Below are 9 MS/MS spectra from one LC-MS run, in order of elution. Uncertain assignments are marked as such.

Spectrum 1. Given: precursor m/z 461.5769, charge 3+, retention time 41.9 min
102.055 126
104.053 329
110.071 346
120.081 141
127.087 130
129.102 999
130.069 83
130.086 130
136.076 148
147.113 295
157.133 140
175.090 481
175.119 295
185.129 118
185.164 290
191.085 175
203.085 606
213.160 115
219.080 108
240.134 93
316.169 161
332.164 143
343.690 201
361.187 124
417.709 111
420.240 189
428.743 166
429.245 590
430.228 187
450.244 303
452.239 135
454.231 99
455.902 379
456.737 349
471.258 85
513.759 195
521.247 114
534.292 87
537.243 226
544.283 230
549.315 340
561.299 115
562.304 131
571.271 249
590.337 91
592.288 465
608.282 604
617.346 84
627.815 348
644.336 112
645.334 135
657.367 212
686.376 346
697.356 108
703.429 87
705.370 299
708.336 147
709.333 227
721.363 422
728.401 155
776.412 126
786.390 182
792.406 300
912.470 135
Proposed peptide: KLDNPEHVQFR
ID confidence: 99%
Not ruled out: none close
Observed mass: 1381.709 Da
Peak labels:
102.055,immonium E
110.071,immonium H
120.081,immonium F
175.119,y1
343.690,y5 2+
417.709,b7 2+
450.244,y3
454.231,b4-NH3
455.902,precursor-NH3 3+
456.737,y7 2+
471.258,b4
513.759,y8 2+
549.315,y4
571.271,y9 2+
627.815,y10 2+
686.376,y5
697.356,b6
912.470,y7
Probably co-isolated: M(+15.99)AIANTMR (2+, m/z 462.23): b2 219.080, b3 332.164, y4 521.247, y5 592.288, y6 705.370, y7 776.412

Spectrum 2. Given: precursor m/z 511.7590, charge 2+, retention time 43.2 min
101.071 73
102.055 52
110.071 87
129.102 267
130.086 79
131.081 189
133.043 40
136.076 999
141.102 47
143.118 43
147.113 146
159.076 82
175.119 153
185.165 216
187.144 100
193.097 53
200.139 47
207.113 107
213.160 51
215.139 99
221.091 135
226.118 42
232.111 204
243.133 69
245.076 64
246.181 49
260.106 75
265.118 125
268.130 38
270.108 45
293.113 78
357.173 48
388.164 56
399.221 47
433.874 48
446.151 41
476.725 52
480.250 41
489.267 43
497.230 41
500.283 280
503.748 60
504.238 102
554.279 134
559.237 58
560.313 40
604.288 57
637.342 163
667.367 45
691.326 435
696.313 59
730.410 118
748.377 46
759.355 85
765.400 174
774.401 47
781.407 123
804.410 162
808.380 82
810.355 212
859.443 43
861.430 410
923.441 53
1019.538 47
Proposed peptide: YEAVVDAAGK
ID confidence: 80%
Not ruled out: VLNC(+57.02)NAGFK (prob. 10%)
Observed mass: 1021.503 Da
Peak labels (top candidate):
102.055,immonium E
129.102,y1-H2O
130.086,y1-NH3
136.076,immonium Y
147.113,y1
265.118,a2
293.113,b2
357.173,VDAA internal
399.221,EAVV internal
730.410,y8
859.443,y9

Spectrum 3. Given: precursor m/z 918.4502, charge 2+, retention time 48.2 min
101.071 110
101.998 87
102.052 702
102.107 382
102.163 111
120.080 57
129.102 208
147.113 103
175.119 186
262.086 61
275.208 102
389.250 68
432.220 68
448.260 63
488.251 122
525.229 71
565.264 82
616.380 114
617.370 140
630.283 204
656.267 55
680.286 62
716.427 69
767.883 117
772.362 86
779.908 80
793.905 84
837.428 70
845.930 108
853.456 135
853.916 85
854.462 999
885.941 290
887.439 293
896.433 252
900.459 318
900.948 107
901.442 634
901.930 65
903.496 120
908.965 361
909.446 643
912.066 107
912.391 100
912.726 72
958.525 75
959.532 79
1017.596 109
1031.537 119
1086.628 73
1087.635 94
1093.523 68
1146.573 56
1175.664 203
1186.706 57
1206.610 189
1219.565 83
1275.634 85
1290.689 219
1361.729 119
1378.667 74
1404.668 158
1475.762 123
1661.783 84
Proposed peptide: TAERGDIALYNAEQER
ID confidence: 90%
Not ruled out: none close
Observed mass: 1834.886 Da
Peak labels:
101.071,immonium Q
175.119,y1
432.220,y3
630.283,b6
767.883,y13 2+
909.446,precursor-H2O 2+
1093.523,y9
1206.610,y10
1275.634,b12
1378.667,y12
1404.668,b13
1661.783,b15
Probably co-isolated: EFNEEVKNIDGAVNKK (2+, m/z 917.47): y1 147.113, y2 275.208, y3 389.250, y6 616.380, y9 958.525, y10 1086.628

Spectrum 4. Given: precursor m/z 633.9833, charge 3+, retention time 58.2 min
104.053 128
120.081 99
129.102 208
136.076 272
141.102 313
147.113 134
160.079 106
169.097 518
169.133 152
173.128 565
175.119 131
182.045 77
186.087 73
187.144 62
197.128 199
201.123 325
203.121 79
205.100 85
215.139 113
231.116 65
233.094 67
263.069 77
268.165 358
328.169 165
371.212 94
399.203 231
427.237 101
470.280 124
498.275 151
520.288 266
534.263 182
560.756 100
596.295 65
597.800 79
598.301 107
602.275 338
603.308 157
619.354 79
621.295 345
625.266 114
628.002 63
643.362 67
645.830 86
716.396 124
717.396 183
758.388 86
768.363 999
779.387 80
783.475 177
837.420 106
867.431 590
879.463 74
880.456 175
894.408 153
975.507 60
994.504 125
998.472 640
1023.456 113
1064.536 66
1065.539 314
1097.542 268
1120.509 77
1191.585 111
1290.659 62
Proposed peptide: MTYTIVSESEANLKEGK
ID confidence: 90%
Not ruled out: none close
Observed mass: 1898.928 Da
Peak labels:
104.053,immonium M
129.102,y1-H2O
136.076,immonium Y
147.113,y1
205.100,a2
233.094,b2
371.212,y7-H2O 2+
596.295,y11 2+
645.830,y12 2+
975.507,y9
1191.585,y11
1290.659,y12
Probably co-isolated: APVMVFSGTNSR (2+, m/z 633.32): b2 169.097, y1 175.119, b3 268.165, b4 399.203, b5 498.275, y5 534.263, y6 621.295, y7 768.363, y8 867.431, y9 998.472, y10 1097.542

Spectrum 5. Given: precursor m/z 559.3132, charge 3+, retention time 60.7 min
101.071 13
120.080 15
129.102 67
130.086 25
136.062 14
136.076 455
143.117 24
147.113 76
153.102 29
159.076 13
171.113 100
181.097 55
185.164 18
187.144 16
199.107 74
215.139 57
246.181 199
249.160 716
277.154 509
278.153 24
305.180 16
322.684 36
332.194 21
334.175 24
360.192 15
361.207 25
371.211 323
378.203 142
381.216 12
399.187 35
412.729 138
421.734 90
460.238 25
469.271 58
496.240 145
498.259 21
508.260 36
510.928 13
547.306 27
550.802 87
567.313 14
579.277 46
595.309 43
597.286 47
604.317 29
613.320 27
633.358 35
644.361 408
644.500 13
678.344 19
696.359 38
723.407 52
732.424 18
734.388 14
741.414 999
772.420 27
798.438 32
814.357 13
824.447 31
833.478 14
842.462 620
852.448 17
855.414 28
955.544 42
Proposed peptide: VGDKTSIAATVTNLTGK
ID confidence: 90%
Not ruled out: none close
Observed mass: 1674.918 Da
Peak labels:
129.102,a2
130.086,y1-NH3
147.113,y1
305.180,y3
378.203,b8-NH3 2+
633.358,y6
732.424,y7
772.420,b8
833.478,y8
Probably co-isolated: YLTPPSVDVK (2+, m/z 559.81): y2 246.181, b2 277.154, y3 361.207, y5 547.306, y6 644.361, y7 741.414, y8 842.462, y9 955.544

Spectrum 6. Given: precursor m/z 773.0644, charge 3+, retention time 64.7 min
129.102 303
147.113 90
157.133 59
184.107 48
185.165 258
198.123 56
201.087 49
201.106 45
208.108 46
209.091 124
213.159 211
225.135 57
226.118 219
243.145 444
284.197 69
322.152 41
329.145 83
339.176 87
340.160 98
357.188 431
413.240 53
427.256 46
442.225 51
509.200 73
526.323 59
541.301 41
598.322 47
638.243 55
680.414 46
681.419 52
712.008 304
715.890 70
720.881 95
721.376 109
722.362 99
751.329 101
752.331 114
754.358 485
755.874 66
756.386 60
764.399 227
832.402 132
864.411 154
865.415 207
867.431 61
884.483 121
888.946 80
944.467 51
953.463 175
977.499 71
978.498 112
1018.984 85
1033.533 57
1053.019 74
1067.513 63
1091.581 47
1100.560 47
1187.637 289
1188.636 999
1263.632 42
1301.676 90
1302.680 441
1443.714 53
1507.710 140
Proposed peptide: VLAEQIGVPM(+15.99)YSEPDSKNPVK
ID confidence: 99%
Not ruled out: none close
Organism: Bacteroides intestinalis; Observed mass: 2316.171 Da
Peak labels:
129.102,y1-H2O
147.113,y1
185.165,a2
213.159,b2
284.197,b3
329.145,AEQ internal
413.240,b4
541.301,b5
722.362,y13-CH4SO 2+
754.358,y13 2+
832.402,y15 2+
884.483,y8
888.946,y16 2+
944.467,y17-NH3 2+
1053.019,y19 2+
1100.560,y10
1263.632,y11
1443.714,y13-CH4SO
1507.710,y13
Probably co-isolated: NKNPLIILESC(+57.02)DK (2+, m/z 772.41): b2 243.145, b3 357.188, y4 509.200, y5 638.243, b6 680.414, y6 751.329, y7 864.411, y8 977.499, y10 1187.637, y11 1301.676

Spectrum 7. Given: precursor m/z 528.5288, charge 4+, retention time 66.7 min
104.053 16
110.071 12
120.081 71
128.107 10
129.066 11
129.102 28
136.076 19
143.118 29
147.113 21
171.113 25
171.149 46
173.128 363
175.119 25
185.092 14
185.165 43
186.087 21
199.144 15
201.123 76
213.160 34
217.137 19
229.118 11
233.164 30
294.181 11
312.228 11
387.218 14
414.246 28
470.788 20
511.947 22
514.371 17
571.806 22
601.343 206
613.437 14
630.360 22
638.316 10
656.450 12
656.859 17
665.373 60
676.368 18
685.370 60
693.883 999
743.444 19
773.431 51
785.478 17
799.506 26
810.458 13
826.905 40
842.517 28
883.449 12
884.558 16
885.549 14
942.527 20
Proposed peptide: VVFLSDYAHHPAEIAQSVK
ID confidence: 90%
Not ruled out: none close
Organism: Bacteroides intestinalis; Observed mass: 2110.086 Da
Peak labels:
110.071,immonium H
120.081,immonium F
129.102,y1-H2O
136.076,immonium Y
147.113,y1
171.149,a2
199.144,b2
826.905,y15 2+
883.449,y16 2+
942.527,y9

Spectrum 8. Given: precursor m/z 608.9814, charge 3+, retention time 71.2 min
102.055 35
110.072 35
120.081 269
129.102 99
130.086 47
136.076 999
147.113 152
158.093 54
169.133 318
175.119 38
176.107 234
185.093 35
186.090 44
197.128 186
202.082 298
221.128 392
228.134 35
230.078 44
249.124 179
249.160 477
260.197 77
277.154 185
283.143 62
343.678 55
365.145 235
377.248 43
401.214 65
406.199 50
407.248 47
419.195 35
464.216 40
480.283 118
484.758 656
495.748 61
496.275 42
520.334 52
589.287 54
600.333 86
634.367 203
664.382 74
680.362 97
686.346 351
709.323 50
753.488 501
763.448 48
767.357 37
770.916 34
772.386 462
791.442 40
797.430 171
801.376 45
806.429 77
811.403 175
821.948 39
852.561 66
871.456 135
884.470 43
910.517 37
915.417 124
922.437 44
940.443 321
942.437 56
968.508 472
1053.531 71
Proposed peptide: HLGVLNYLNDPSTPER
ID confidence: 99%
Not ruled out: none close
Observed mass: 1823.922 Da
Peak labels:
102.055,immonium E
110.072,immonium H
136.076,immonium Y
158.093,y1-NH3
175.119,y1
343.678,y6 2+
401.214,y3
634.367,b6
686.346,y6
797.430,b7
801.376,y7
910.517,b8
915.417,y8
Probably co-isolated: YLEMAEGYIK (2+, m/z 608.80): y1 147.113, y2 260.197, b2 277.154, b3 406.199, y4 480.283, y6 680.362, y7 811.403, y8 940.443, y9 1053.531

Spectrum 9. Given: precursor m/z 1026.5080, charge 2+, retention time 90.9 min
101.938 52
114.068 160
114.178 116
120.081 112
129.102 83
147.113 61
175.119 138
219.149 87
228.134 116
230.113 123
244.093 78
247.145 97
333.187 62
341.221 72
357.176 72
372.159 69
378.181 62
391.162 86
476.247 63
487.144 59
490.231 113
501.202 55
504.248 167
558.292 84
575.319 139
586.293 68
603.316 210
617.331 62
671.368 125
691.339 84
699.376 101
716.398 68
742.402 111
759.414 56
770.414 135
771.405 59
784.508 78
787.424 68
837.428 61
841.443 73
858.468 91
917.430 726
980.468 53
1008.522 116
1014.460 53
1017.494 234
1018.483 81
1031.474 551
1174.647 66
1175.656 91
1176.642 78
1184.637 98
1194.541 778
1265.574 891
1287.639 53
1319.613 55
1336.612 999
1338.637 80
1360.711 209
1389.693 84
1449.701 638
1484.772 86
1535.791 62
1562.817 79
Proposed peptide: VFENLLAAYNPETQESAR
ID confidence: 99%
Not ruled out: none close
Organism: Bacteroides xylanisolvens; Observed mass: 2051.001 Da
Peak labels:
120.081,immonium F
175.119,y1
219.149,a2
228.134,NL internal
230.113,TQ internal
244.093,EN internal
247.145,b2
333.187,y3
341.221,NLL internal
357.176,ENL internal
391.162,FEN internal
490.231,b4
504.248,FENL internal
575.319,a5
586.293,b5-NH3
603.316,b5
691.339,y6
699.376,b6-NH3
716.398,b6
770.414,b7-NH3
787.424,b7
841.443,b8-NH3
858.468,b8
917.430,y8
1014.460,y9-NH3
1017.494,precursor-H2O 2+
1031.474,y9
1194.541,y10
1265.574,y11
1336.612,y12
1449.701,y13

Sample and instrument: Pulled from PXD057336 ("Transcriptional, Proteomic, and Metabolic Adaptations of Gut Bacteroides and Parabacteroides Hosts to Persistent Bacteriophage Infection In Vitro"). Pellets and lyophilized supernatants were lysed in SDS/TEAB, reduced with DTT, alkylated with IAA and trypsin-digested on S-Trap columns. 1D nanoLC-MS/MS ran on a 75 cm C18 column with a 140 min gradient on an Orbitrap Exploris 480, top-15 DDA. Digestion protease: trypsin. Instrument and fragmentation method: Orbitrap Exploris 480, HCD.